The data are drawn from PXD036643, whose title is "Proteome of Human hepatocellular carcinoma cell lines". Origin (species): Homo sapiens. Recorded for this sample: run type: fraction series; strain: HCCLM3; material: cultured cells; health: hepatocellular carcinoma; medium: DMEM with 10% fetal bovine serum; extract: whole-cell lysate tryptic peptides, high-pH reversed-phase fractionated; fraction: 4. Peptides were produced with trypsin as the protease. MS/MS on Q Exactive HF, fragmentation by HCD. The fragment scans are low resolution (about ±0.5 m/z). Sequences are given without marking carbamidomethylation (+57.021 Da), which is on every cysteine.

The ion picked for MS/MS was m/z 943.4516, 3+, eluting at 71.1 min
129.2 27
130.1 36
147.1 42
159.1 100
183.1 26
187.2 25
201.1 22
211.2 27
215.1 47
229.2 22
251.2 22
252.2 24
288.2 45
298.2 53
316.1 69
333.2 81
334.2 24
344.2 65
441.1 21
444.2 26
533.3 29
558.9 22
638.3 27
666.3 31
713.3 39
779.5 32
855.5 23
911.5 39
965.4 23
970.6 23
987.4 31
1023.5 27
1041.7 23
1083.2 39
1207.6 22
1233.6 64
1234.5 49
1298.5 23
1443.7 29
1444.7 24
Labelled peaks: 147.1 y1+ +K; 333.2 y2+ +W; 533.3 y4+ +AE; 215.1 b2+ +VD; 316.1 b3+ +T; 666.3 b6+ +VNH; 779.5 b7+ +L; 965.4 b9+ +AD; 970.6 b18++; 1041.7 b20++ +AA; 130.1 y1-NH3+; 444.2 y3-H2O+; 1233.6 y11-NH3+; 1298.5 y24-H2O++; 298.2 b3-H2O+; 1083.2 b21-H2O++; 187.2 a2+; 288.2 a3+; 638.3 a6+; 1207.6 b11+ or y22++; 159.1 Imm-W; 1234.5 y11-NH3+ isotope
Suggested sequence: VDTVNHLADELINSGHSDAATIAEWK with a sodium ion in place of a proton (+21.982 Da); the site is not settled (tentative, 40%) or none of these (tentative, 60%)